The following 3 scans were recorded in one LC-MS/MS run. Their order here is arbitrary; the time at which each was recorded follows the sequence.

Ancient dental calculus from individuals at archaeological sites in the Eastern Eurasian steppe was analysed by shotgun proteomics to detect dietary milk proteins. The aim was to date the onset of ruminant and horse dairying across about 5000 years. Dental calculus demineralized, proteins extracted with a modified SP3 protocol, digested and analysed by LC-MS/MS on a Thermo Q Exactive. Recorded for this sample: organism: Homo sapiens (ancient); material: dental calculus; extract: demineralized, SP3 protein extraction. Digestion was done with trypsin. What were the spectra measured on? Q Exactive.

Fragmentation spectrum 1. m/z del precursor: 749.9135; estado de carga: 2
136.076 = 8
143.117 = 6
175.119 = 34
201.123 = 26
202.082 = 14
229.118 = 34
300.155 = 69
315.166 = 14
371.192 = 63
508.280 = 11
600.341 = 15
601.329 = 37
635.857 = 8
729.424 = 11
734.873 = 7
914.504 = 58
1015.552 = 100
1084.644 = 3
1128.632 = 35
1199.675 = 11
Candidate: DLAAITGQKPQ[Deamidated]VTR (probable, 95%)
Matched peaks:
175.119: y1
201.123: a2
229.118: b2
300.155: b3
371.192: b4
508.280: y9^2
600.341: y11^2
601.329: y5
635.857: y12^2
729.424: y6
914.504: y8
1015.552: y9
1128.632: y10
1199.675: y11
Retention time: 45.2 min

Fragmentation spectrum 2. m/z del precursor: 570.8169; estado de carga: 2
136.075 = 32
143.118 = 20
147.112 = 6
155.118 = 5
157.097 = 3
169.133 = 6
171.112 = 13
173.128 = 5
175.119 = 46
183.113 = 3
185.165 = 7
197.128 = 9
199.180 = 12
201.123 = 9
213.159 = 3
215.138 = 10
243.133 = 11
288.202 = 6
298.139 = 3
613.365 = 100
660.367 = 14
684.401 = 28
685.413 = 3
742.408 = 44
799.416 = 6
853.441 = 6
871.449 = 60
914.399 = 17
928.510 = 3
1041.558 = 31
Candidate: VGLEQ[Deamidated]PEVLR (confident, 99%)
Matched peaks:
143.118: internal GL-28
157.097: b2
171.112: internal GL
175.119: y1
185.165: internal VL-28
213.159: internal VL
215.138: internal LE-28
243.133: internal LE
288.202: y2
613.365: y5
742.408: y6
871.449: y7
1041.558: y9
Retention time: 55.5 min

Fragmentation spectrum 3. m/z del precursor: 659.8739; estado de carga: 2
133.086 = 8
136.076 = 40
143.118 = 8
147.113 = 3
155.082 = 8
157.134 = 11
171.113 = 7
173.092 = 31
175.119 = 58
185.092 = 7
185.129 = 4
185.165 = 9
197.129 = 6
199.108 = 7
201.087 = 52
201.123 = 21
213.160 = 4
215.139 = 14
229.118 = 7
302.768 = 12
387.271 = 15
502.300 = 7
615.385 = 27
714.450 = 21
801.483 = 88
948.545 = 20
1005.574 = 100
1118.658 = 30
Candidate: AELGFSVIN[Deamidated]LVR (confident, 99%)
Matched peaks:
143.118: internal LG-28
171.113: internal LG
173.092: a2
175.119: y1
185.165: internal VI-28
201.087: b2
201.123: internal IN[Deamidated]-28
213.160: internal VI
229.118: internal IN[Deamidated]
387.271: y3
502.300: y4
615.385: y5
714.450: y6
801.483: y7
948.545: y8
1005.574: y9
1118.658: y10
Retention time: 90.0 min